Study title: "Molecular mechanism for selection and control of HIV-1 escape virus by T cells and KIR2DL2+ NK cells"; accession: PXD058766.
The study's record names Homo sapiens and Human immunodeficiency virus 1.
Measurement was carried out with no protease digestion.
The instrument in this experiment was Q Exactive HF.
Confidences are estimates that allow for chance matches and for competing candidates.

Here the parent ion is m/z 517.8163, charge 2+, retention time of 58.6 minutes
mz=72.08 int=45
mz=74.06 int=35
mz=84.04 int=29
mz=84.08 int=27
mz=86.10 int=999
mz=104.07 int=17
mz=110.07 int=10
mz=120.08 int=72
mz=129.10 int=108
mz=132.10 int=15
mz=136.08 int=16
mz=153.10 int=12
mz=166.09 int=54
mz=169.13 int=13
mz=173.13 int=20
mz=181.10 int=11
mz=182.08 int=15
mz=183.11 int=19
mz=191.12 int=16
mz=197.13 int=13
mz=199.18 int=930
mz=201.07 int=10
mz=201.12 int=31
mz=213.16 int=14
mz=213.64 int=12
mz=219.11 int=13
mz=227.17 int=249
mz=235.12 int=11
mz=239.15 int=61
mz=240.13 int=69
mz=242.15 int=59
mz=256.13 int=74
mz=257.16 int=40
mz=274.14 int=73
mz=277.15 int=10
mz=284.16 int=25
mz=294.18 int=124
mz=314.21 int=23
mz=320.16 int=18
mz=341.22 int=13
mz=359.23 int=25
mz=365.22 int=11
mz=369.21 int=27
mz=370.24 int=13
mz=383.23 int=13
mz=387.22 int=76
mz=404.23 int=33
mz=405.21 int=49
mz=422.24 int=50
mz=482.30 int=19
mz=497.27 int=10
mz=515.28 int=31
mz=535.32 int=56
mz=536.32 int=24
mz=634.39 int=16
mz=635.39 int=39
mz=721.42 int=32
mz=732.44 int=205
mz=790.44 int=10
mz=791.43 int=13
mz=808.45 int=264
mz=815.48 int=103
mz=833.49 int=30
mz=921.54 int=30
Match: IISSVIQKF, probability 99%
Modified residues: none
Molecular formula: C49H83N11O13
Calculated monoisotopic mass: 1033.6172 Da
Precursor error: +0.8 ppm
Matched intensity: 78%
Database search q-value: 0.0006
Source protein: Mitochondrial outer membrane protein SLC25A46 (SLC25A46, Q96AG3)
Protein positions: 277-285
Organism: Homo sapiens
Neutral mass: 1033.618 Da
Order not fixed by the main ion series: none
Marked peaks:
mz=72.08 int=45 (imm. V)
mz=74.06 int=35 (unknown)
mz=84.04 int=29 (imm. Q-NH3)
mz=84.08 int=27 (imm. K-NH3)
mz=86.10 int=999 (imm. L/I)
mz=104.07 int=17 (unknown)
mz=110.07 int=10 (unknown)
mz=120.08 int=72 (imm. F)
mz=129.10 int=108 (unknown)
mz=132.10 int=15 (unknown)
mz=136.08 int=16 (unknown)
mz=153.10 int=12 (unknown)
mz=166.09 int=54 (y_1)
mz=169.13 int=13 (unknown)
mz=173.13 int=20 (internal IS-CO)
mz=181.10 int=11 (unknown)
mz=182.08 int=15 (unknown)
mz=183.11 int=19 (internal IS-H2O)
mz=191.12 int=16 (unknown)
mz=197.13 int=13 (unknown)
mz=199.18 int=930 (a_2)
mz=201.07 int=10 (unknown)
mz=201.12 int=31 (internal IS)
mz=213.16 int=14 (internal VI)
mz=213.64 int=12 (unknown)
mz=219.11 int=13 (unknown)
mz=227.17 int=249 (b_2)
mz=235.12 int=11 (unknown)
mz=239.15 int=61 (unknown)
mz=240.13 int=69 (unknown)
mz=242.15 int=59 (internal IQ)
mz=256.13 int=74 (internal SSV-H2O)
mz=257.16 int=40 (internal QK)
mz=274.14 int=73 (internal SSV)
mz=277.15 int=10 (y_2-NH3)
mz=284.16 int=25 (unknown)
mz=294.18 int=124 (y_2)
mz=314.21 int=23 (b_3)
mz=320.16 int=18 (unknown)
mz=341.22 int=13 (internal VIQ)
mz=359.23 int=25 (unknown)
mz=365.22 int=11 (unknown)
mz=369.21 int=27 (unknown)
mz=370.24 int=13 (internal IQK)
mz=383.23 int=13 (b_4-H2O)
mz=387.22 int=76 (internal ISSV)
mz=404.23 int=33 (y_3-H2O)
mz=405.21 int=49 (y_3-NH3)
mz=422.24 int=50 (y_3)
mz=482.30 int=19 (b_5-H2O)
mz=497.27 int=10 (unknown)
mz=515.28 int=31 (unknown)
mz=535.32 int=56 (y_4)
mz=536.32 int=24 (unknown)
mz=634.39 int=16 (y_5)
mz=635.39 int=39 (unknown)
mz=721.42 int=32 (y_6)
mz=732.44 int=205 (unknown)
mz=790.44 int=10 (y_7-H2O)
mz=791.43 int=13 (y_7-NH3)
mz=808.45 int=264 (y_7)
mz=815.48 int=103 (unknown)
mz=833.49 int=30 (unknown)
mz=921.54 int=30 (y_8)